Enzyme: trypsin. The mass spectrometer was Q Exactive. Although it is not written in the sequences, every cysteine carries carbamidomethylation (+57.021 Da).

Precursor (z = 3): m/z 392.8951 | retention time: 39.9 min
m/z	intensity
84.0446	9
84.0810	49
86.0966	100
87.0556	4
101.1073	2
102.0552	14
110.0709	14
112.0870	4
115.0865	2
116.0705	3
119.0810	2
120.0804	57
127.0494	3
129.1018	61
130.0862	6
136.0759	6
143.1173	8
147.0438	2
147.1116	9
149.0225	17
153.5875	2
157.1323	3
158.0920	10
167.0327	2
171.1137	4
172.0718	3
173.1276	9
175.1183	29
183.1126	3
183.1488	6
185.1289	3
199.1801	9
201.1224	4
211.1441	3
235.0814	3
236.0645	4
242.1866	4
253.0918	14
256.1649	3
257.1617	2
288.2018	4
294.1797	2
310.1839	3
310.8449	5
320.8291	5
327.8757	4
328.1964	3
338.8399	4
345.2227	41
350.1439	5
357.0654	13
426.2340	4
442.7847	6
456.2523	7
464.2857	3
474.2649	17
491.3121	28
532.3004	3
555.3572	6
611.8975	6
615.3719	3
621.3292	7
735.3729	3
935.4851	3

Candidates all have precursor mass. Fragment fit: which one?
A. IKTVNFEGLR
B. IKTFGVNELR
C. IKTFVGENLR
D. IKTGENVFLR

A (IKTVNFEGLR). Per candidate, the matched b and y ions number 9 for A, 5 for B, 5 for C and 5 for D.

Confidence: 99%
Peak labels: E-H2O immonium at 84.0446, K-NH3 immonium at 84.0810, L/I immonium at 86.0966, N immonium at 87.0556, K immonium at 101.1073, E immonium at 102.0552, R-NH3 immonium at 112.0870, F immonium at 120.0804, int GL-CO at 143.1173, y1-NH3 at 158.0920, int GL at 171.1137, int TV-CO at 173.1276, y1 at 175.1183, int TV-H2O at 183.1126, int TV at 201.1224, b2 at 242.1866, y2 at 288.2018, y3-NH3 at 328.1964, y3 at 345.2227, y4-H2O at 456.2523, y4 at 474.2649, y9++ at 532.3004, y5 at 621.3292, y6 at 735.3729, y8 at 935.4851